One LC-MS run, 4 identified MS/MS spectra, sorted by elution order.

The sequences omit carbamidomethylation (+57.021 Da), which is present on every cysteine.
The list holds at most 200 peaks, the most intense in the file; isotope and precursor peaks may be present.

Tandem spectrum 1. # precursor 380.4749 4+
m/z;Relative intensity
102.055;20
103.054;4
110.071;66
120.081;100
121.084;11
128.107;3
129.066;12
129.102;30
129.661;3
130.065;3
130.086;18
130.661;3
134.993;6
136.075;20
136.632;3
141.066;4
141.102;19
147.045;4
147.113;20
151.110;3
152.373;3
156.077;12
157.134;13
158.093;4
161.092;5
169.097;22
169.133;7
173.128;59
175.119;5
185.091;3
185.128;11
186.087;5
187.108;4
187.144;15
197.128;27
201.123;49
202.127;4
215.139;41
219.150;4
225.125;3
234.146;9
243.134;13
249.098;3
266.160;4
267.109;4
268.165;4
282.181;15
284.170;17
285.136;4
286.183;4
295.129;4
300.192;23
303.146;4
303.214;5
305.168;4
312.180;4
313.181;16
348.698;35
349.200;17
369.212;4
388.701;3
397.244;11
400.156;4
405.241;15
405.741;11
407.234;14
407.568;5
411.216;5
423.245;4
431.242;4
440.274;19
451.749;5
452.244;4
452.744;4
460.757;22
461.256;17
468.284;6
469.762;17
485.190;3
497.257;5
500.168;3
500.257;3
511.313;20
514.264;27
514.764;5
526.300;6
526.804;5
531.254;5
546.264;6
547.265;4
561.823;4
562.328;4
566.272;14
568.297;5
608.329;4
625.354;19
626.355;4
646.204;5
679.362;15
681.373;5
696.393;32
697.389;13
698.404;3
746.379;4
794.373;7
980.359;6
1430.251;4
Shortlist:
* SIVPALEIANAHRK (near certain)
Peak labels: 102.055 is immonium E; 110.071 is immonium H; 129.102 is y1-H2O+; 130.086 is y1-NH3+; 141.102 is int. PA-CO; 147.113 is y1+; 157.134 is int. AL-CO; 158.093 is int. AN-CO; 169.097 is int. PA; 169.133 is int. VP-CO; 173.128 is a2+; 185.128 is int. AL; 186.087 is int. AN; 197.128 is int. VP; 201.123 is b2+; 202.127 is b2+ 13C; 215.139 is int. LE-CO; 225.125 is int. LE-H2O; 243.134 is int. LE; 268.165 is int. VPA; 282.181 is b3-H2O+; 286.183 is y2-NH3+; 300.192 is b3+; 303.214 is y2+; 313.181 is y5++; 348.698 is y6++; 349.200 is y6++ 13C; 397.244 is b4+; 405.241 is y7++; 405.741 is y7++ 13C; 407.234 is y11+++; 407.568 is y11+++ 13C; 423.245 is y3-NH3+; 440.274 is y3+; 460.757 is y8-H2O++; 461.256 is y8-H2O++ 13C; 468.284 is b5+; 469.762 is y8++; 511.313 is y4+; 526.300 is y9++; 526.804 is y9++ 13C; 561.823 is y10++; 562.328 is y10++ 13C; 608.329 is y5-NH3+; 625.354 is y5+; 626.355 is y5+ 13C; 679.362 is y6-NH3+; 696.393 is y6+

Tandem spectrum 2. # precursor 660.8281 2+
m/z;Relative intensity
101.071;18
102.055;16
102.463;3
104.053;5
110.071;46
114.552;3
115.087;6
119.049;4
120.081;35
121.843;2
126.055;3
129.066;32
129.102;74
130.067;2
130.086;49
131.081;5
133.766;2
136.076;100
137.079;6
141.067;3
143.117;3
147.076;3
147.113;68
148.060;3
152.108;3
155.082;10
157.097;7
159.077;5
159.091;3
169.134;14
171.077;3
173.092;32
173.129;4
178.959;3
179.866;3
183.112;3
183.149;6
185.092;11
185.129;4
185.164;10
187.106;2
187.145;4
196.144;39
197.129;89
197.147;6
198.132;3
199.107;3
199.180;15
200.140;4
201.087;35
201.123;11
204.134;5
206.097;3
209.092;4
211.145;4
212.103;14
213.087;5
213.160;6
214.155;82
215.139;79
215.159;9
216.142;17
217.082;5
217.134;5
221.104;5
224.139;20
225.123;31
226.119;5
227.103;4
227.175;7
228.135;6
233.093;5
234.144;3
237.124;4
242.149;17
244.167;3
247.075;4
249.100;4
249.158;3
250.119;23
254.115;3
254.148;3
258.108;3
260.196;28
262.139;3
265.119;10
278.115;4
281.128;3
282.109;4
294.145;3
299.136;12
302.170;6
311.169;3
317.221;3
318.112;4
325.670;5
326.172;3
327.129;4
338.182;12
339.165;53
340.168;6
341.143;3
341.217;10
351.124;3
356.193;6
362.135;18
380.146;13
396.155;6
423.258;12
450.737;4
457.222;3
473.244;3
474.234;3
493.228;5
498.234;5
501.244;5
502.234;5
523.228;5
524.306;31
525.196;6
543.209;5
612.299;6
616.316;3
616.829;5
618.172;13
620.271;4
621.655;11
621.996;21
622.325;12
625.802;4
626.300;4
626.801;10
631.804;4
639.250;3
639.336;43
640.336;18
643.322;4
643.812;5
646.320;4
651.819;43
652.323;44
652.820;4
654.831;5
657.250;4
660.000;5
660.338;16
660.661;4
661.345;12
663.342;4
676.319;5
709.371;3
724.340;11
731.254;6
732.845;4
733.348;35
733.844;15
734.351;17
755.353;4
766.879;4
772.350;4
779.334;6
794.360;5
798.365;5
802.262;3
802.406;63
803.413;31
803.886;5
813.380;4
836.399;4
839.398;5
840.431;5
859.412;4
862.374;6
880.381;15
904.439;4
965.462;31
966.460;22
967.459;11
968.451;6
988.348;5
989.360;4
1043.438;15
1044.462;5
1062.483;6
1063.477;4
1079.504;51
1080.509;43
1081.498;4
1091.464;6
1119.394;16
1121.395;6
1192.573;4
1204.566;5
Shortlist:
* QINYYDTYIK (near certain)
Peak labels: 101.071 is a1+; 129.102 is y1-H2O+; 130.086 is y1-NH3+; 136.076 is immonium Y; 137.079 is immonium Y 13C; 147.113 is y1+; 200.140 is int. IN-CO; 214.155 is a2+; 215.159 is a2+ 13C; 217.082 is int. DT; 224.139 is b2-H2O+; 225.123 is b2-NH3+; 228.135 is int. IN; 237.124 is int. TY-CO; 242.149 is b2+; 250.119 is int. NY-CO; 260.196 is y2+; 265.119 is int. TY; 278.115 is int. NY; 311.169 is y5-H2O++; 338.182 is b3-H2O+; 339.165 is b3-NH3+; 340.168 is b3-NH3+ 13C; 356.193 is b3+; 362.135 is int. YDT-H2O; 380.146 is int. YDT; 423.258 is y3+; 474.234 is y7-H2O++; 493.228 is int. DTYI; 501.244 is b4-H2O+; 502.234 is b4-NH3+; 524.306 is y4+; 543.209 is int. YYDT; 639.336 is y5+; 640.336 is y5+ 13C; 651.819 is precursor-H2O++; 652.323 is precursor-NH3++; 652.820 is precursor-NH3++ 13C; 779.334 is b6-H2O+; 802.406 is y6+; 803.413 is y6+ 13C; 880.381 is b7-H2O+; 965.462 is y7+; 966.460 is y7+ 13C; 967.459 is y7+ 13C2; 1043.438 is b8-H2O+; 1062.483 is y8-NH3+; 1063.477 is y8-NH3+ 13C; 1079.504 is y8+; 1080.509 is y8+ 13C; 1192.573 is y9+

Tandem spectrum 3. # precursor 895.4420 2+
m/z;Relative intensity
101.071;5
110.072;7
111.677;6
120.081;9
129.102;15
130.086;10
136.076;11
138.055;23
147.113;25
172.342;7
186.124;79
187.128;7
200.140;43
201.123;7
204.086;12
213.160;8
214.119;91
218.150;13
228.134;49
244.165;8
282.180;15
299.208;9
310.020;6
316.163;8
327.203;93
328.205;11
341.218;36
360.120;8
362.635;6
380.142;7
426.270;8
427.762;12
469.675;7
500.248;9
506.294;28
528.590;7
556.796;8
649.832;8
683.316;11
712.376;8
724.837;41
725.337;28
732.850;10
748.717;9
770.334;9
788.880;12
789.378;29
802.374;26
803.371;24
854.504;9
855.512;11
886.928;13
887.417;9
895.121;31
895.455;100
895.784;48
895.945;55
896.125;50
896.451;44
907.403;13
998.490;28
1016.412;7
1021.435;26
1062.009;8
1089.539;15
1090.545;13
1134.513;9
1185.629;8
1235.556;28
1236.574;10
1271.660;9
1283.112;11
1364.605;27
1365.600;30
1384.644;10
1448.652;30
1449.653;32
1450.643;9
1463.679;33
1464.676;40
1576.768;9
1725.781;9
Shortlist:
* NVLVETLNHEMYEAK (near certain)
Peak labels: 110.072 is immonium H; 129.102 is y1-H2O+; 130.086 is y1-NH3+; 136.076 is immonium Y; 147.113 is y1+; 186.124 is a2+; 187.128 is a2+ 13C; 200.140 is y2-H2O+; 201.123 is y2-NH3+; 213.160 is int. VL; 214.119 is b2+; 218.150 is y2+; 228.134 is int. LN; 299.208 is a3+; 327.203 is b3+; 328.205 is b3+ 13C; 426.270 is b4+; 770.334 is y6+; 788.880 is y13++; 886.928 is precursor-NH3++; 907.403 is y7+; 1021.435 is y8+; 1134.513 is y9+; 1235.556 is y10+; 1364.605 is y11+; 1365.600 is y11+ 13C; 1463.679 is y12+; 1464.676 is y12+ 13C; 1576.768 is y13+

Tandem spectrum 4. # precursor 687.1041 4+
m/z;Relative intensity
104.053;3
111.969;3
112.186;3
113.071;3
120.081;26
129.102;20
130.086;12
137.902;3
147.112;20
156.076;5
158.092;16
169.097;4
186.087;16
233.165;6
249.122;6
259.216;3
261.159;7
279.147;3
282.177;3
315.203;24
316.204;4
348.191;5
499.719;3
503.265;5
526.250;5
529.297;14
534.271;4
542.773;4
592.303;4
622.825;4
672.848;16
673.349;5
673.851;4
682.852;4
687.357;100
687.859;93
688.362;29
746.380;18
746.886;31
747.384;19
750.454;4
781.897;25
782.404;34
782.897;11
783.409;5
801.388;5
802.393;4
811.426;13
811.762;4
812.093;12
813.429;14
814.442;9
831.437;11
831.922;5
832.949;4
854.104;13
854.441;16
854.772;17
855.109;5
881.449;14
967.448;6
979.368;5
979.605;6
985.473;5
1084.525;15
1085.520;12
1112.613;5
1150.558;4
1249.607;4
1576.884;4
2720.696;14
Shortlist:
* NAEGARTTPSVVAFTADGERLVGMPAK (very likely)
Peak labels: 104.053 is immonium M; 120.081 is immonium F; 129.102 is y1-H2O+; 130.086 is y1-NH3+; 147.112 is y1+; 158.092 is a2+; 169.097 is int. PA; 186.087 is b2+; 249.122 is int. FT; 315.203 is y3+; 316.204 is y3+ 13C; 503.265 is y5+; 529.297 is y10++; 542.773 is b11++; 592.303 is b12++; 672.848 is y13++; 673.349 is y13++ 13C; 673.851 is y13++ 13C2; 682.852 is precursor-NH3++++; 746.380 is y14++; 746.886 is y14++ 13C; 747.384 is y14++ 13C2; 781.897 is y15++; 782.404 is y15++ 13C; 801.388 is b8+; 802.393 is b8+ 13C; 831.437 is y16++; 854.104 is y25+++; 854.441 is y25+++ 13C; 854.772 is y25+++ 13C2; 855.109 is y25+++ 13C3; 967.448 is b10-H2O+; 985.473 is b10+; 1084.525 is b11+; 1085.520 is b11+ 13C; 1150.558 is b23++

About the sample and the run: Species of origin: Homo sapiens. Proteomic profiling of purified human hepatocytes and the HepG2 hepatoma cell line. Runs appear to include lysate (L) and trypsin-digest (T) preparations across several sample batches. The sample: method: Q Exactive, LC-MS/MS. Ion dissociation was performed by HCD.